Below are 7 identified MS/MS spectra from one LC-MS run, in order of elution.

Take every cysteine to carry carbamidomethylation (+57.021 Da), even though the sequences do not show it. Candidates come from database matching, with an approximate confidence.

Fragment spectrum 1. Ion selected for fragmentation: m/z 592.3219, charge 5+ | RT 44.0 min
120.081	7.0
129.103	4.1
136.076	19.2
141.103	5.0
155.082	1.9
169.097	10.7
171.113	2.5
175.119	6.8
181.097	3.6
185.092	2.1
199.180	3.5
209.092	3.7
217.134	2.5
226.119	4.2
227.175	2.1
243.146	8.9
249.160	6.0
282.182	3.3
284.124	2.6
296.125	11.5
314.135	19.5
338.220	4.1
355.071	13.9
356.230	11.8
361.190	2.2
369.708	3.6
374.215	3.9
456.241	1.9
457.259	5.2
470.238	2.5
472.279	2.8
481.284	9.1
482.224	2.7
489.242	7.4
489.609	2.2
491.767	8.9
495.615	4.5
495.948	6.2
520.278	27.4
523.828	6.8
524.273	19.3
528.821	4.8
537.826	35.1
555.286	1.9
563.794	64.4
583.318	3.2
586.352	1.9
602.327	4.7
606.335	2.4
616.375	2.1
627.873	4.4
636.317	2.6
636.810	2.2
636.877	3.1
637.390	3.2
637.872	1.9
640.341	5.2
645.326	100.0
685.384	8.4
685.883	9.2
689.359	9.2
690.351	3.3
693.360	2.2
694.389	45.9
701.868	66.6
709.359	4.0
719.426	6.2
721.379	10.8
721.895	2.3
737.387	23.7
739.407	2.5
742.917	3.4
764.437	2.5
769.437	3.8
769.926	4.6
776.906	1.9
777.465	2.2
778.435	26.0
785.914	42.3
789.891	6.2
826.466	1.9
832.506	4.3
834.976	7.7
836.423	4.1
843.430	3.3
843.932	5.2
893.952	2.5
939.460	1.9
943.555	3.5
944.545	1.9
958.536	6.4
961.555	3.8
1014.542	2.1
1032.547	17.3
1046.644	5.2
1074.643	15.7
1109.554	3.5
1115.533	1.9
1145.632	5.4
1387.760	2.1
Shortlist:
1. NKLPRPAPSLPTDPALYSGPFPFYRR [near certain, 99%]
Modifications: none
Share of listed intensity explained: 80%
Cleavages seen: 15 of 25
Protein: Decapping and exoribonuclease protein (DXO, O77932)
Ions assigned: F immonium = 120.081; Y immonium = 136.076; PA-CO internal = 141.103; GP internal = 155.082; PA internal = 169.097; y1 = 175.119; PS internal = 185.092; b2-NH3 = 226.119; b2 = 243.146; PAL internal = 282.182; DPA internal = 284.124; PTD-H2O internal = 296.125; PTD internal = 314.135; b3-H2O = 338.220; b3 = 356.230; y5-NH3 2+ = 361.190; y5 2+ = 369.708; b9-H2O 2+ = 472.279; b9 2+ = 481.284; PTDPA internal = 482.224; y7 2+ = 491.767; b14 3+ = 495.615; b14 3+ iso1 = 495.948; y8 2+ = 520.278; y13 3+ = 524.273; b10-H2O 2+ = 528.821; b10 2+ = 537.826; y9-NH3 2+ = 555.286; y9 2+ = 563.794; b11 2+ = 586.352; PRPAPS internal = 606.335; b12-H2O 2+ = 627.873; y10-H2O 2+ = 636.317; y10-NH3 2+ = 636.810; b12 2+ = 636.877; y10 2+ = 645.326; b13-H2O 2+ = 685.384; b13-NH3 2+ = 685.883; y11-NH3 2+ = 693.360; b13 2+ = 694.389; y11 2+ = 701.868; y5-NH3 = 721.379; y12 2+ = 737.387; b14 2+ = 742.917; b15-NH3 2+ = 769.926; y13-H2O 2+ = 776.906; b15 2+ = 778.435; y13 2+ = 785.914; b16-NH3 2+ = 826.466; b16 2+ = 834.976; y14 2+ = 843.430; y14 2+ iso1 = 843.932; y15 2+ = 893.952; b9-H2O = 943.555; b9 = 961.555; a10 = 1046.644; b10 = 1074.643; y9-NH3 = 1109.554; b13 = 1387.760

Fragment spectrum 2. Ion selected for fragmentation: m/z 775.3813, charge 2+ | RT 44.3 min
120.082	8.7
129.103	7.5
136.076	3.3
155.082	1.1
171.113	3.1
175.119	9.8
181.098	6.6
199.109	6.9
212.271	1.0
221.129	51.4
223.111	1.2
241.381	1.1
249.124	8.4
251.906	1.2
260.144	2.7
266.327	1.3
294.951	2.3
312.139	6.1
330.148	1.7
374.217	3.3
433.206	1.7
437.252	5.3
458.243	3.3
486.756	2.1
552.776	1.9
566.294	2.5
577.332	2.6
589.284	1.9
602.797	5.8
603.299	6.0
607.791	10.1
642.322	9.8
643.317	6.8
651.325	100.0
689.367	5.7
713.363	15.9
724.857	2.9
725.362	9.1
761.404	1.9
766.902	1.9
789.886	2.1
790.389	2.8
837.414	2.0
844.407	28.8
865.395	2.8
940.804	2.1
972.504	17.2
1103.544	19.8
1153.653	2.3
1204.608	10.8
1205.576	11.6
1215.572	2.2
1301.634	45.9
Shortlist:
1. TFPTMKMFEYVR [near certain, 99%]
Modifications: none
Share of listed intensity explained: 82%
Cleavages seen: 10 of 11
Protein: Decapping and exoribonuclease protein (DXO, O77932)
Ions assigned: F immonium = 120.082; Y immonium = 136.076; PT-CO internal = 171.113; y1 = 175.119; PT-H2O internal = 181.098; PT internal = 199.109; a2 = 221.129; b2 = 249.124; MK internal = 260.144; PTM-H2O internal = 312.139; PTM internal = 330.148; y3 = 437.252; PTMK internal = 458.243; y7 2+ = 486.756; y4 = 566.294; PTMKM internal = 589.284; y9 2+ = 602.797; y9 2+ iso1 = 603.299; y10-H2O 2+ = 642.322; y10 2+ = 651.325; y5 = 713.363; y11 2+ = 724.857; b7 = 837.414; y6 = 844.407; y7 = 972.504; y8 = 1103.544; y9 = 1204.608; y10 = 1301.634

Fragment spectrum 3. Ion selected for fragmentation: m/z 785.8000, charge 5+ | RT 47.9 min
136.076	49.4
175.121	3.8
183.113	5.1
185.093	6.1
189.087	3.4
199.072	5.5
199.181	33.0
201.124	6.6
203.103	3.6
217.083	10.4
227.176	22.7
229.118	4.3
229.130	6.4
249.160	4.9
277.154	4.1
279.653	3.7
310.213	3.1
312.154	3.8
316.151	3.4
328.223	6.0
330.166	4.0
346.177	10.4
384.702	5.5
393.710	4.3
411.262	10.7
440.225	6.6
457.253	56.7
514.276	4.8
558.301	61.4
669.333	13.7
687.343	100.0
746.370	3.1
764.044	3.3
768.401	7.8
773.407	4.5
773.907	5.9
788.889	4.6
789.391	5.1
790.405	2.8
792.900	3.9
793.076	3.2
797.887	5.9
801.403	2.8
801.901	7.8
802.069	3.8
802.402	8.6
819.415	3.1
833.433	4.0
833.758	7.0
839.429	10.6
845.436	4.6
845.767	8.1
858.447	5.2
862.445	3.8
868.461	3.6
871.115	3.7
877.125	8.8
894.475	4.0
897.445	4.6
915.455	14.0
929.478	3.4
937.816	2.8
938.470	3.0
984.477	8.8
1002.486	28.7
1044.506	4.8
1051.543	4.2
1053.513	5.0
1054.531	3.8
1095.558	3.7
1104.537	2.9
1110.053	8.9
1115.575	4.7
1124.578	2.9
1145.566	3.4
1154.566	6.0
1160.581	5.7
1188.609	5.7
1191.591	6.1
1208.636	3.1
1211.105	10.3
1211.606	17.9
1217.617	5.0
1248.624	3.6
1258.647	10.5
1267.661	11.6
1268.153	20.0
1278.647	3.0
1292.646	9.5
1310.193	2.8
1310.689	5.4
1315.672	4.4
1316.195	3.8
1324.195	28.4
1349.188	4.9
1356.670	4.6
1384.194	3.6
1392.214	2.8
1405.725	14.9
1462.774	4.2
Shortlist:
1. LLTTPYERQEGWQLAASRFQGTLYLSEVETPNAR [near certain, 99%]
Modifications: none
Share of listed intensity explained: 73%
Cleavages seen: 17 of 33
Protein: Decapping and exoribonuclease protein (DXO, O77932)
Ions assigned: Y immonium = 136.076; y1 = 175.121; LS-H2O internal = 183.113; TT-H2O internal = 185.093; SE-CO internal = 189.087; SE-H2O internal = 199.072; a2 = 199.181; LS internal = 201.124; TT internal = 203.103; SE internal = 217.083; b2 = 227.176; EV internal = 229.118; y4 2+ = 229.130; LY-CO internal = 249.160; LY internal = 277.154; y5 2+ = 279.653; b3-H2O = 310.213; LSE-H2O internal = 312.154; SEV internal = 316.151; b3 = 328.223; LSE internal = 330.166; y7-H2O 2+ = 384.702; y7 2+ = 393.710; b4-H2O = 411.262; y4-NH3 = 440.225; y4 = 457.253; y5 = 558.301; y6-H2O = 669.333; y6 = 687.343; y7-H2O = 768.401; b13-H2O 2+ = 792.900; b13 2+ = 801.901; b13 2+ iso1 = 802.402; y15 2+ = 839.429; b22 3+ = 845.436; b22 3+ iso1 = 845.767; b14 2+ = 858.447; y8-H2O = 897.445; y8 = 915.455; b16 2+ = 929.478; y9 = 1002.486; y10 = 1115.575; b19 2+ = 1124.578; b20 2+ = 1188.609; y22-NH3 2+ = 1217.617; b22-H2O 2+ = 1258.647; b22 2+ = 1267.661; b22 2+ iso1 = 1268.153; y11 = 1278.647; b23-NH3 2+ = 1315.672; b23 2+ = 1324.195; b24 2+ = 1405.725

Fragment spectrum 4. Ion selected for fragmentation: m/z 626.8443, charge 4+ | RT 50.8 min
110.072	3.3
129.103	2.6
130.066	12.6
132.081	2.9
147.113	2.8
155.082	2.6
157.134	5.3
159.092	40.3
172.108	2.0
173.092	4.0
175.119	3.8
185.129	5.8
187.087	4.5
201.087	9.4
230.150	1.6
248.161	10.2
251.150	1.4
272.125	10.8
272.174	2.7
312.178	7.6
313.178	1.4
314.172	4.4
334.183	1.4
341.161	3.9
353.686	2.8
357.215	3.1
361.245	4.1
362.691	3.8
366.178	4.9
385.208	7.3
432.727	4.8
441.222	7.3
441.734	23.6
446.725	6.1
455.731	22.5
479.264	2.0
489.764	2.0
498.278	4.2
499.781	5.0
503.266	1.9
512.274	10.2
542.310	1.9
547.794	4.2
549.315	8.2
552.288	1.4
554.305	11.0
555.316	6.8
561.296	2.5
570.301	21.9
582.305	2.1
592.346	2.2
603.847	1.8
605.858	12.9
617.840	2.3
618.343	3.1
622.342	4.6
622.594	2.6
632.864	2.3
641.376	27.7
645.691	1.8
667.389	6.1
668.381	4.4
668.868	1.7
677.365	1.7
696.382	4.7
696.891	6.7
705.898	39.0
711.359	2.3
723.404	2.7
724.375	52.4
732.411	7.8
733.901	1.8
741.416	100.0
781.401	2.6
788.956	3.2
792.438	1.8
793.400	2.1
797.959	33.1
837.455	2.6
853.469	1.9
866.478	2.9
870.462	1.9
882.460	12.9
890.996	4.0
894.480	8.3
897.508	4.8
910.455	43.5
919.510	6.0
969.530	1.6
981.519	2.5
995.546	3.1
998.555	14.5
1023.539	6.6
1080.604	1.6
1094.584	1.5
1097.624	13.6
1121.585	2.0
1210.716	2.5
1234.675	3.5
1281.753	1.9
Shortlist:
1. GRLEGGPGWLAEAIVTWRGHLTK [near certain, 99%]
Modifications: none
Share of listed intensity explained: 78%
Cleavages seen: 14 of 22
Protein: Decapping and exoribonuclease protein (DXO, O77932)
Ions assigned: H immonium = 110.072; y1-H2O = 129.103; y1 = 147.113; GP internal = 155.082; LA-CO internal = 157.134; W immonium = 159.092; AE-CO internal = 173.092; LA internal = 185.129; AE internal = 201.087; y2-H2O = 230.150; y2 = 248.161; HL internal = 251.150; AEA internal = 272.125; LAE internal = 314.172; b7 2+ = 334.183; PGW internal = 341.161; b8-H2O 2+ = 353.686; y3 = 361.245; b8 2+ = 362.691; LAEA internal = 385.208; b9-H2O 2+ = 446.725; b9 2+ = 455.731; y8 2+ = 499.781; b10-H2O 2+ = 503.266; b10 2+ = 512.274; a6 = 542.310; b11 2+ = 547.794; y9 2+ = 549.315; b6-H2O = 552.288; b6 = 570.301; y10 2+ = 605.858; parent-H2O 4+ = 622.342; parent-NH3 4+ = 622.594; y11-NH3 2+ = 632.864; y11 2+ = 641.376; y17 3+ = 645.691; a8 = 696.382; y12-H2O 2+ = 696.891; y12 2+ = 705.898; b8 = 724.375; y13-H2O 2+ = 732.411; y13 2+ = 741.416; y14-H2O 2+ = 788.956; y14 2+ = 797.959; a9 = 882.460; y15 2+ = 890.996; y7 = 897.508; b9 = 910.455; y16 2+ = 919.510; a10 = 995.546; y8 = 998.555; b10 = 1023.539; y9-NH3 = 1080.604; b11 = 1094.584; y9 = 1097.624; y10 = 1210.716; y11 = 1281.753

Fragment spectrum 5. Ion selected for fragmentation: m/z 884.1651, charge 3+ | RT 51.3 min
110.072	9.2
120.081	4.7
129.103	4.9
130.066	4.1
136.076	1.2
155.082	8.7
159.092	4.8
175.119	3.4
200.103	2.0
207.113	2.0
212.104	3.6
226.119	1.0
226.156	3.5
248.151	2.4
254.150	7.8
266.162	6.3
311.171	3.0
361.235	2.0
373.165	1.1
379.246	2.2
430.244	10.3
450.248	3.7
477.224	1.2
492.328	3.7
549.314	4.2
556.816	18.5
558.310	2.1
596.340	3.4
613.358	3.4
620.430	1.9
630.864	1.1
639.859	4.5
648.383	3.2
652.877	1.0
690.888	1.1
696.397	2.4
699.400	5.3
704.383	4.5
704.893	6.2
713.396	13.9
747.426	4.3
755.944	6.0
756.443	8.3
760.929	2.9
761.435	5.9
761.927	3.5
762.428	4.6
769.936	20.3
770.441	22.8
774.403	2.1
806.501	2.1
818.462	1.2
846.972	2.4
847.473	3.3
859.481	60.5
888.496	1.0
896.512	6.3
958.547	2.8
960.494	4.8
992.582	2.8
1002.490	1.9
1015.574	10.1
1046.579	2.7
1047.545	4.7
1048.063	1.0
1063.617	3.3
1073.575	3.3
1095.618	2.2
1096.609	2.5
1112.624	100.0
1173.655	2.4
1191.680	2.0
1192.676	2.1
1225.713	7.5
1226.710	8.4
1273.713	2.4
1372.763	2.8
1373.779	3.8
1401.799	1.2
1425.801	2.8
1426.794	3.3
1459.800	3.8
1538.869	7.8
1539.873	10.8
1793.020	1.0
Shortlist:
1. HKLLKWWAQSFLPGVPNVVAGFR [near certain, 99%]
Modifications: none
Share of listed intensity explained: 82%
Cleavages seen: 19 of 22
Protein: Decapping and exoribonuclease protein (DXO, O77932)
Ions assigned: H immonium = 110.072; F immonium = 120.081; PG internal = 155.082; W immonium = 159.092; y1 = 175.119; AQ internal = 200.103; PN internal = 212.104; b2-H2O = 248.151; PGV internal = 254.150; b2 = 266.162; VPN internal = 311.171; b3-H2O = 361.235; WW internal = 373.165; b3 = 379.246; y8 2+ = 430.244; y4 = 450.248; b4 = 492.328; y5 = 549.314; y11 2+ = 556.816; b9 2+ = 596.340; y12 2+ = 613.358; b5 = 620.430; b10-H2O 2+ = 630.864; b10 2+ = 639.859; y6 = 648.383; b11-H2O 2+ = 704.383; b11 2+ = 713.396; b12-H2O 2+ = 760.929; y7 = 762.428; b12 2+ = 769.936; b12 2+ iso1 = 770.441; b6 = 806.501; b13 2+ = 818.462; b14 2+ = 846.972; b14 2+ iso1 = 847.473; y8 = 859.481; b15 2+ = 896.512; y9 = 958.547; b7 = 992.582; y10 = 1015.574; b8 = 1063.617; y11 = 1112.624; b9-H2O = 1173.655; b9 = 1191.680; b9 iso1 = 1192.676; y12 = 1225.713; y12 iso1 = 1226.710; y13 = 1372.763; b11 = 1425.801; b11 iso1 = 1426.794; y14 = 1459.800; b12 = 1538.869; b12 iso1 = 1539.873

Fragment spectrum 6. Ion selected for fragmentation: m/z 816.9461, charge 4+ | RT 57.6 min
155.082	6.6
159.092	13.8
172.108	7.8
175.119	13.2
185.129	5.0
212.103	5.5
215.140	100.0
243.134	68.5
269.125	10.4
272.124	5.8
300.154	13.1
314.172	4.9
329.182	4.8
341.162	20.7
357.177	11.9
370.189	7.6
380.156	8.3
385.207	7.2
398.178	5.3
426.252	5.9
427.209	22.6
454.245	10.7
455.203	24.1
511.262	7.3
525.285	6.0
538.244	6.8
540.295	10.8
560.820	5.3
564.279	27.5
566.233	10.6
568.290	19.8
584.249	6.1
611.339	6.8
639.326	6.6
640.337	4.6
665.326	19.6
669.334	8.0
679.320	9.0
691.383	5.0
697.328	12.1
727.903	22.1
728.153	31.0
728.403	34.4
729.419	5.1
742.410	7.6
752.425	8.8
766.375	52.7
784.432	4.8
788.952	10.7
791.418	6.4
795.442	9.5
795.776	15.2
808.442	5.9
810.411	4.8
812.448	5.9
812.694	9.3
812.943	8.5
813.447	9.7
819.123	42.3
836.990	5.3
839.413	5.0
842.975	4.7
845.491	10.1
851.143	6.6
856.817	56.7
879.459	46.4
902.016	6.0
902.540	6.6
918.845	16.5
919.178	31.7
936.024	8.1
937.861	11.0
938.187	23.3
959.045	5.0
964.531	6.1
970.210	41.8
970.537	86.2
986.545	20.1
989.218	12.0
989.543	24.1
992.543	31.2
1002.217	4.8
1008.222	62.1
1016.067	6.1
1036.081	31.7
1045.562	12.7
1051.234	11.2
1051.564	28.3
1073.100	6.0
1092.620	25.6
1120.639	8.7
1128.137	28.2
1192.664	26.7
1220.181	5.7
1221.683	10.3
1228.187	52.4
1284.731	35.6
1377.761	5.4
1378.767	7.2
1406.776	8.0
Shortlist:
1. LEGGPGWLAEAIVTWRGHLTKLLTTPYER [near certain, 99%]
Modifications: none
Share of listed intensity explained: 78%
Cleavages seen: 23 of 28
Protein: Decapping and exoribonuclease protein (DXO, O77932)
Ions assigned: GP internal = 155.082; W immonium = 159.092; y1 = 175.119; LA internal = 185.129; GGP internal = 212.103; a2 = 215.140; b2 = 243.134; GGPG internal = 269.125; AEA internal = 272.124; b3 = 300.154; LAE internal = 314.172; a4 = 329.182; PGW internal = 341.162; b4 = 357.177; LAEA internal = 385.207; PGWL internal = 454.245; PGWLA internal = 525.285; y9 2+ = 560.820; y4 = 564.279; y10 2+ = 611.339; y5 = 665.326; a7 = 669.334; b7-H2O = 679.320; b7 = 697.328; y12-NH3 2+ = 727.903; y12-NH3 2+ iso1 = 728.403; y19 3+ = 752.425; y6 = 766.375; y20 3+ = 795.442; y20 3+ iso1 = 795.776; b8 = 810.411; parent-H2O 4+ = 812.448; parent-NH3 4+ = 812.694; parent-NH3 4+ iso1 = 812.943; y21 3+ = 819.123; y14 2+ = 842.975; y22 3+ = 856.817; y7 = 879.459; y23 3+ = 918.845; y23 3+ iso1 = 919.178; y15 2+ = 936.024; y24 3+ = 937.861; y24 3+ iso1 = 938.187; y25 3+ = 970.210; y25 3+ iso1 = 970.537; y16 2+ = 986.545; y26 3+ = 989.218; y8 = 992.543; y27 3+ = 1008.222; y17 2+ = 1036.081; y28 3+ = 1051.234; y28 3+ iso1 = 1051.564; y18 2+ = 1092.620; y9 = 1120.639; y19 2+ = 1128.137; y20 2+ = 1192.664; y10 = 1221.683; y21 2+ = 1228.187; y22 2+ = 1284.731; y23 2+ = 1377.761

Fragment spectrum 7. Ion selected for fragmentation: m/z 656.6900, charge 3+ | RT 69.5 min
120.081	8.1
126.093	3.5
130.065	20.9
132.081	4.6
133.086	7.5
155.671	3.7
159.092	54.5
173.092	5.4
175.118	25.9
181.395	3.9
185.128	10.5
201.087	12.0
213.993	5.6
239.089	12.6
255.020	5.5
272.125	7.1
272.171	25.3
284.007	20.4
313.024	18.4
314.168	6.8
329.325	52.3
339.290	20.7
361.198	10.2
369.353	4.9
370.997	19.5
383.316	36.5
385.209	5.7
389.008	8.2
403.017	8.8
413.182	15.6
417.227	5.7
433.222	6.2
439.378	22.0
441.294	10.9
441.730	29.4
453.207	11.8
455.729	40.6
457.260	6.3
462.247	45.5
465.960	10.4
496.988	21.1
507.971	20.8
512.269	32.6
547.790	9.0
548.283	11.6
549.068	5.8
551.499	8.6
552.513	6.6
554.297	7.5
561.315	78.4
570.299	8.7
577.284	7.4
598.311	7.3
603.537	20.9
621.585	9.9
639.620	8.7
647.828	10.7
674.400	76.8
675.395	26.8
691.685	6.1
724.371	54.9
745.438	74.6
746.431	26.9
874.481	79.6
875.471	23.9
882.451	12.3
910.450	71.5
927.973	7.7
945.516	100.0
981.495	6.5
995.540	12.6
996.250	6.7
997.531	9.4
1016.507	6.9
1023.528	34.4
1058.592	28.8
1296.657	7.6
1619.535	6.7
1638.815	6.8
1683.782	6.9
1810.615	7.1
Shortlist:
1. GRLEGGPGWLAEAIVTWR [near certain, 99%]
Modifications: none
Share of listed intensity explained: 56%
Cleavages seen: 11 of 17
Protein: Decapping and exoribonuclease protein (DXO, O77932)
Ions assigned: W immonium = 159.092; AE-CO internal = 173.092; y1 = 175.118; LA internal = 185.128; AE internal = 201.087; AEA internal = 272.125; LAE internal = 314.168; y2 = 361.198; LAEA internal = 385.209; b9 2+ = 455.729; y3 = 462.247; b10 2+ = 512.269; b11 2+ = 547.790; y4 = 561.315; b6 = 570.299; b13 2+ = 647.828; y5 = 674.400; b8 = 724.371; y6 = 745.438; y7 = 874.481; a9 = 882.451; b9 = 910.450; y8 = 945.516; a10 = 995.540; b10 = 1023.528; y9 = 1058.592

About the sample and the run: Taxon: Homo sapiens. Proteolysis: trypsin. Fragmentation: HCD.